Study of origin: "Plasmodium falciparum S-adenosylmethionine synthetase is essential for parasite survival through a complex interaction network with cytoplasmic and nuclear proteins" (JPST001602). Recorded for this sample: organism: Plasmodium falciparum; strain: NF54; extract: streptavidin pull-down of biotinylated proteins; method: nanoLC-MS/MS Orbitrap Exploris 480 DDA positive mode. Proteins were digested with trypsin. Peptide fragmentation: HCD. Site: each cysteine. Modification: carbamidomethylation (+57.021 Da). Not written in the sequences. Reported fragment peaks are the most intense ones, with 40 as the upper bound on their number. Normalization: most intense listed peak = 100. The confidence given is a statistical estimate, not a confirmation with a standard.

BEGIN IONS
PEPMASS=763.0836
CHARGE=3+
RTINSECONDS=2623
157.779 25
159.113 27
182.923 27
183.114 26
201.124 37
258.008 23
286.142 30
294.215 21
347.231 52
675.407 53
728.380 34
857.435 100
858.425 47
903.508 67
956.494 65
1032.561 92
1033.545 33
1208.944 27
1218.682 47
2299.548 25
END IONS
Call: DIKELEEVISVEDITNISLK (90%)
PTMs: none; Molecular formula: C100H171N23O37; Monoisotopic mass: 2286.2206 Da; Share of listed intensity explained: 58%; Bond coverage: 7 of 19; Observed mass: 2286.229 Da
Annotation:
m/z 201.124: a2
m/z 347.231: y3
m/z 675.407: y6
m/z 728.380: b6
m/z 857.435: b7
m/z 903.508: y8
m/z 956.494: b8
m/z 1032.561: y9